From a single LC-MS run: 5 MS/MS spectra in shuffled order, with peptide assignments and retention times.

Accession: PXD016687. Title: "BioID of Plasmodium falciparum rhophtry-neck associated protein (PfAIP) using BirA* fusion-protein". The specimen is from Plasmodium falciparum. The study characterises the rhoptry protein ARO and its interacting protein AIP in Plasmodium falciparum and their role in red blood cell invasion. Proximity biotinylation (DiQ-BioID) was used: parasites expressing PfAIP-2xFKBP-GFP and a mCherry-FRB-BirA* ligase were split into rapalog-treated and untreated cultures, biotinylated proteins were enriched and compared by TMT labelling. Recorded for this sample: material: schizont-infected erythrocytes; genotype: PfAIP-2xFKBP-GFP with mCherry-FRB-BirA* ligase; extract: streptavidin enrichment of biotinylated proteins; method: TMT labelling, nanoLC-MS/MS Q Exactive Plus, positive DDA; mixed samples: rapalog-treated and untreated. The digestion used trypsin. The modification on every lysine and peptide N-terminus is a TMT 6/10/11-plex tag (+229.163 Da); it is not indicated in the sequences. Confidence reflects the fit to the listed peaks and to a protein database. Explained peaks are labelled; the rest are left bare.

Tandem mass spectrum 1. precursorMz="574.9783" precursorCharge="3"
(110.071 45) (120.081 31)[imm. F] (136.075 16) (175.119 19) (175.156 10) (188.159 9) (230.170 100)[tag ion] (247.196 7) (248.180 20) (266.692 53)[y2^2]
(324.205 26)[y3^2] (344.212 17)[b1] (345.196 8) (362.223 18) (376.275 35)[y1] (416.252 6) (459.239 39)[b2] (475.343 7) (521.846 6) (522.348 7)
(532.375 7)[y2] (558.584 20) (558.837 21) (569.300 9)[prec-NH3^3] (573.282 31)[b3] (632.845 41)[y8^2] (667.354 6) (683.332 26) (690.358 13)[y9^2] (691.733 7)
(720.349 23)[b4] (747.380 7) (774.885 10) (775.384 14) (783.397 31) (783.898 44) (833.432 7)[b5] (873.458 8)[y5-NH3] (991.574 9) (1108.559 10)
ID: NN[+0.9840]NFLNEDRK (95%)
Recorded at 44.6 min

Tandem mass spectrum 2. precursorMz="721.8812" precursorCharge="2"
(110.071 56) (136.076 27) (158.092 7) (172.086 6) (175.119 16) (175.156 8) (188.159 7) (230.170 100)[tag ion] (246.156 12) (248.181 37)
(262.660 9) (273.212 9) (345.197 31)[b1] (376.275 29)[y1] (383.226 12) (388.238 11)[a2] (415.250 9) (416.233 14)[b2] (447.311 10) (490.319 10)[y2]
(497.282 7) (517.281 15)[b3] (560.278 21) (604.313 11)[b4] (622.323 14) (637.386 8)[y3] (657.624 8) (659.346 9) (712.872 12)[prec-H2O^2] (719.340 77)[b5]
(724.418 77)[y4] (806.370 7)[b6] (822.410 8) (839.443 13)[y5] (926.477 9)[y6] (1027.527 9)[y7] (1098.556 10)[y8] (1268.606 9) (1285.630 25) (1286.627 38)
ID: DATSN[+0.9840]SFNK (99%)
Recorded at 34.4 min

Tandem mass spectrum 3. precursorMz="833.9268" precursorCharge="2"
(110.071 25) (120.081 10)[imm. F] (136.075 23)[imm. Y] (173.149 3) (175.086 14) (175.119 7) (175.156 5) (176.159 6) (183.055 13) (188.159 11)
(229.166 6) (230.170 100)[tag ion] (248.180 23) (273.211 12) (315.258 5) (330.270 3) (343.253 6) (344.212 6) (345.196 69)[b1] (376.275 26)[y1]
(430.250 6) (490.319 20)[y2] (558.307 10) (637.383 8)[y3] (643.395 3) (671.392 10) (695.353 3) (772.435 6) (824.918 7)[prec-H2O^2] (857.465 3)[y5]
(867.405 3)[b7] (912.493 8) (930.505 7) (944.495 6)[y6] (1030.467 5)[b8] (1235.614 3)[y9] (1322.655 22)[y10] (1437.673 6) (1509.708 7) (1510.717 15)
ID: N[+0.9840]SSGFSGYFNK (99%)
Recorded at 77.0 min

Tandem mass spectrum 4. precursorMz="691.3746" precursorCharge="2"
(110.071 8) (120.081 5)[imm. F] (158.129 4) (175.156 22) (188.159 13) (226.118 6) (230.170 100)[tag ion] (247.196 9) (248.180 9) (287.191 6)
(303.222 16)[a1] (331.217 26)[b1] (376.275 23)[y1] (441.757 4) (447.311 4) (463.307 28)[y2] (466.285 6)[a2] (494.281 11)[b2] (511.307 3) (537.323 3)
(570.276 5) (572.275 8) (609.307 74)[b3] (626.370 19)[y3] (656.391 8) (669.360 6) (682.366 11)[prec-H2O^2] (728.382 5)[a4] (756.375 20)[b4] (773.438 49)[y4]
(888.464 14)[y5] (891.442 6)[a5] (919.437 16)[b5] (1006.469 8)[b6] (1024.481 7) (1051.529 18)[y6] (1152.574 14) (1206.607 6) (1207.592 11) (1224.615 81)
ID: TYDFYSK (99%)
Recorded at 63.4 min

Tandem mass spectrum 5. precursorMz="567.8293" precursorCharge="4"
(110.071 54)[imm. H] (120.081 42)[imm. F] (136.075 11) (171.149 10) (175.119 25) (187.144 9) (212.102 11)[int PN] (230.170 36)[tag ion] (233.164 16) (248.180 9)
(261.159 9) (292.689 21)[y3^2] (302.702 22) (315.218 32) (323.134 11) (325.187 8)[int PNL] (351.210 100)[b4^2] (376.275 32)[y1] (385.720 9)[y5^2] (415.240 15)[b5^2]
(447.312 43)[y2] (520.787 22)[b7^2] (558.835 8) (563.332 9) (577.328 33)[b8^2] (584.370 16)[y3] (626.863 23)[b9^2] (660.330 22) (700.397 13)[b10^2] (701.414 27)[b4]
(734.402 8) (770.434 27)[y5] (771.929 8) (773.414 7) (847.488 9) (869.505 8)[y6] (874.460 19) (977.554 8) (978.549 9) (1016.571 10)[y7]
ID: RLSN[+0.9840]QPNLVFVGEHAK (98%)
Recorded at 69.3 min